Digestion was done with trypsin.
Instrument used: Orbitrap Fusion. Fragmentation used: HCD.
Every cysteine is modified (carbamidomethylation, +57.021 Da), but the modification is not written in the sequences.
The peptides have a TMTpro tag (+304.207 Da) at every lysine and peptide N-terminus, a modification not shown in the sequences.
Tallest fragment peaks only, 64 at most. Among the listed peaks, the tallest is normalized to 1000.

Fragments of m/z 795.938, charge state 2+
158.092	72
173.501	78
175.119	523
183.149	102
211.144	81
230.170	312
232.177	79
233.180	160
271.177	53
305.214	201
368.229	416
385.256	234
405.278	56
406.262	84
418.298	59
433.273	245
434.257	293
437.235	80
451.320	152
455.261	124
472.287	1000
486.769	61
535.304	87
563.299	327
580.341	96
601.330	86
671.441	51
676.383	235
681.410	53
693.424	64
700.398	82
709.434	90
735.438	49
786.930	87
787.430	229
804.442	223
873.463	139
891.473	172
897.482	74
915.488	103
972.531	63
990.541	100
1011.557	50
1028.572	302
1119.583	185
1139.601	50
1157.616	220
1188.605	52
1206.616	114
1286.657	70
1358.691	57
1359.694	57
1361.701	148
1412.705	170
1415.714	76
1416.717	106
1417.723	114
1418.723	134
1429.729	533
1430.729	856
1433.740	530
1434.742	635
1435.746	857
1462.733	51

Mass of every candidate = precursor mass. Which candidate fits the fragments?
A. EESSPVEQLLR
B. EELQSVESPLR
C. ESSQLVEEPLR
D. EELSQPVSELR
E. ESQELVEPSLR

Result: B, EELQSVESPLR. Totals of matched b and y ions: 5 for A, 17 for B, 5 for C, 9 for D and 9 for E.

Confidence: 99%
Interpreted peaks: y1-NH3+ 158.092, y1+ 175.119, PL-CO internal 183.149, PL internal 211.144, y2-NH3+ 271.177, tag ion 305.214, y3-NH3+ 368.229, y3+ 385.256, a1+ 406.262, b1+ 434.257, y4-NH3+ 455.261, y4+ 472.287, a2+ 535.304, b2+ 563.299, y5+ 601.330, b3+ 676.383, y6+ 700.398, prec-H2O++ 786.930, y7+ 787.430, b4+ 804.442, b5-H2O+ 873.463, b5+ 891.473, y8-H2O+ 897.482, y8+ 915.488, b6-H2O+ 972.531, b6+ 990.541, y9+ 1028.572, b7+ 1119.583, y10-H2O+ 1139.601, y10+ 1157.616, b8-H2O+ 1188.605, b8+ 1206.616